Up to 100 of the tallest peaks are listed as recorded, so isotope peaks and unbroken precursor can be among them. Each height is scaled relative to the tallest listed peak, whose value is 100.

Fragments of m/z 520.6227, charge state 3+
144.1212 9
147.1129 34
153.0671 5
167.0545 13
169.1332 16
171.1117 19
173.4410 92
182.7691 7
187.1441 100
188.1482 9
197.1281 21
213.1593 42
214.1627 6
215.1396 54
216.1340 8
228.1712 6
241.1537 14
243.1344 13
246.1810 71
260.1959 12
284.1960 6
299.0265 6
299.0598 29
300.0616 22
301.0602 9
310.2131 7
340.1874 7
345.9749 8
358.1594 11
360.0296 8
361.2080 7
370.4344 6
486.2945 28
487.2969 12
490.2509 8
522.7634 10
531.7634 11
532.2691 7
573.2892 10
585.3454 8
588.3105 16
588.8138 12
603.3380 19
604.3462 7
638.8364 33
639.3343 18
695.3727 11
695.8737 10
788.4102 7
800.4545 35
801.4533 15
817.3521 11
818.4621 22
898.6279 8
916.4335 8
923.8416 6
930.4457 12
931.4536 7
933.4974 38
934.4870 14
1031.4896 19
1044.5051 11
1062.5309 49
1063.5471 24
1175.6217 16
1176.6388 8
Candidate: GIITLEDSKLEDVK
Estimated probability: 0.99
Other contenders: none close
Chemical formula: C68H118N16O25
Matched intensity: 42%
Measured neutral mass: 1558.846 Da
Order not fixed by the main ion series: G1-I2, S8-K9
Annotation: 147.1129: y1, 246.1810: y2, 361.2080: y3, 490.2509: y4, 603.3380: y5, 818.4621: y7, 933.4974: y8, 1062.5309: y9, 531.7634: y9²⁺, 1175.6217: y10, 588.3105: y10²⁺, 638.8364: y11²⁺, 695.3727: y12²⁺, 171.1117: b2, 284.1960: b3, 228.1712: y2-H2O, 800.4545: y7-H2O, 1044.5051: y9-H2O, 522.7634: y9-H2O²⁺, 358.1594: LED internal, 532.2691: y9²⁺+i, 588.8138: y10²⁺+i, 604.3462: y5+i, 639.3343: y11²⁺+i, 695.8737: y12²⁺+i, 801.4533: y7-H2O+i

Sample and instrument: Source species: Clostridioides difficile 630. Recorded for this sample: strain: 630; material: cell lysate; extract: RNA-bait pull-down eluate (streptavidin beads). Enzyme: trypsin. Spectra were recorded on Orbitrap Fusion using HCD fragmentation.